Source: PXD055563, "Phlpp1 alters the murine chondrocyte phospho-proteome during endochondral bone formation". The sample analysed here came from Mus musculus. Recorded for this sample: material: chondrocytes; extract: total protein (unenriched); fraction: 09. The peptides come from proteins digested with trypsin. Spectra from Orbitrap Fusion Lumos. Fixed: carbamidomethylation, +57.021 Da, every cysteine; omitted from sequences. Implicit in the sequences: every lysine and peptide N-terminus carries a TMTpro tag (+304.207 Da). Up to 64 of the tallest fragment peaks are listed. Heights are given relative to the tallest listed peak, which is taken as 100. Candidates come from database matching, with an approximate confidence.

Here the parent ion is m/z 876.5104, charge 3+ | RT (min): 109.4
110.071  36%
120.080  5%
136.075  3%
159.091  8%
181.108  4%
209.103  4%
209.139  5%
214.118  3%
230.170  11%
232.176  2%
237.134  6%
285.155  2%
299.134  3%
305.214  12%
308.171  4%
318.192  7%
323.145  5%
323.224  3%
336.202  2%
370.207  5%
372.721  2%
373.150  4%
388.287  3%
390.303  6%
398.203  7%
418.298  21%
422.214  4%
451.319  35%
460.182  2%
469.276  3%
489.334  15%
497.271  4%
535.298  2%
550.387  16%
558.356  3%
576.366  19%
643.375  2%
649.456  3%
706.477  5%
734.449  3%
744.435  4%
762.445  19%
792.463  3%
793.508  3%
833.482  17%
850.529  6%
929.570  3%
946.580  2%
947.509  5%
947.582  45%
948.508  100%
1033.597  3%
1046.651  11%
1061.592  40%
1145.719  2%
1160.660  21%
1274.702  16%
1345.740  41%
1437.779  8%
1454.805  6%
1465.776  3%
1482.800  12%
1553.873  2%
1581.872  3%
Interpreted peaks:
110.07,immonium H
159.09,immonium W
181.11,internal-AH-CO
209.10,internal-AH
209.14,internal-HV-CO
214.12,internal-VN
237.13,internal-HV
285.16,internal-VNA
299.13,internal-PGSG
305.21,tag ion
308.17,internal-AHV
323.15,internal-NAH
336.20,internal-HVV
373.15,internal-WAD
390.30,a1
398.20,internal-PGSGV
418.30,b1
422.21,internal-VNAH
451.32,y1
460.18,internal-SWAD
489.33,b2
497.27,internal-PGSGVV
550.39,y2
558.36,b3-H2O
576.37,b3
649.46,y3
706.48,y4
734.45,a4
744.44,b4-H2O
762.45,b4
793.51,y5
833.48,b5
850.53,y6
929.57,y7-H2O
947.58,y7
948.51,b6
1033.60,a7
1046.65,y8
1061.59,b7
1145.72,y9
1160.66,b8
1274.70,b9
1345.74,b10
1454.81,a11
1465.78,b11-NH3
1482.80,b11
1553.87,a12
1581.87,b12
Leading candidate: IASWADIVNAHVVPGSGVVK
Probability correct: 0.99
Modifications: only the fixed ones | Formula: C108[13C]14H197N27[15N]4O32 | Calculated monoisotopic mass: 2626.5092 Da | Mass error: +0.1 ppm | Matched intensity: 90% | Backbone bonds with an ion: 19 of 19 | Protein: Uridine 5'-monophosphate synthase (Umps, P13439) | Taxon: Mus musculus | Precursor neutral mass: 2626.509 Da | Stretches of unproven order: none